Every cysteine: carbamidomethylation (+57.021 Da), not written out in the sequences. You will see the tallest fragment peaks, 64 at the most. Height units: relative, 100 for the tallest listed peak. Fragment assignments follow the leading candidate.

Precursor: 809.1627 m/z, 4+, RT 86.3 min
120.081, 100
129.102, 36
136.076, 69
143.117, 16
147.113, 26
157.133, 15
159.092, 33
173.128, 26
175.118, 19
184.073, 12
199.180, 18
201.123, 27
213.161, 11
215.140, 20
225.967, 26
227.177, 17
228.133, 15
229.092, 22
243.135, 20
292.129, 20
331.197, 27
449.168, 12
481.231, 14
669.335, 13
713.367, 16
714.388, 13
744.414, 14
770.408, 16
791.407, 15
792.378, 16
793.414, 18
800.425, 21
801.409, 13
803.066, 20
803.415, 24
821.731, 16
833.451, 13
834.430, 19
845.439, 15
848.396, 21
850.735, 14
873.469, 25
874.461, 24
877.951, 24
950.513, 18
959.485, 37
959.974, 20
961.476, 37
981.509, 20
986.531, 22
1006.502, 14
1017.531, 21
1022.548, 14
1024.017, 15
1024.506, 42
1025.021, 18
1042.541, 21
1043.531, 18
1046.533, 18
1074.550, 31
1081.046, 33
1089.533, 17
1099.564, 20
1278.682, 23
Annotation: 147.113 (y1+), 331.197 (y3+), 744.414 (y7+), 873.469 (y8+), 1278.682 (y11+), 713.367 (y12++), 834.430 (y14++), 877.951 (y15++), 959.485 (y16++), 1024.017 (y17++), 791.407 (y26++++), 961.476 (b8+), 481.231 (b8++), 1074.550 (b9+), 848.396 (b14++), 129.102 (y1-H2O+), 120.081 (Imm-F), 136.076 (Imm-Y)
Rank 1: AKEDFQELLLEYSELFYELEVDAKPSK - 99%
Modified residues: none | Calculated monoisotopic mass: 3232.6067 Da | Precursor mass error: +4.6 ppm | Matched intensity: 38% | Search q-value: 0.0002 | Stretches of unproven order: K2-L8, Y17-L19, V21-K24, P25-S26

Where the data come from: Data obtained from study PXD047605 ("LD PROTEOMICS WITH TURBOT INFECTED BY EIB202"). The material is from Scophthalmus maximus. The digesting enzyme was trypsin. Data were collected with HCD fragmentation on Q Exactive HF.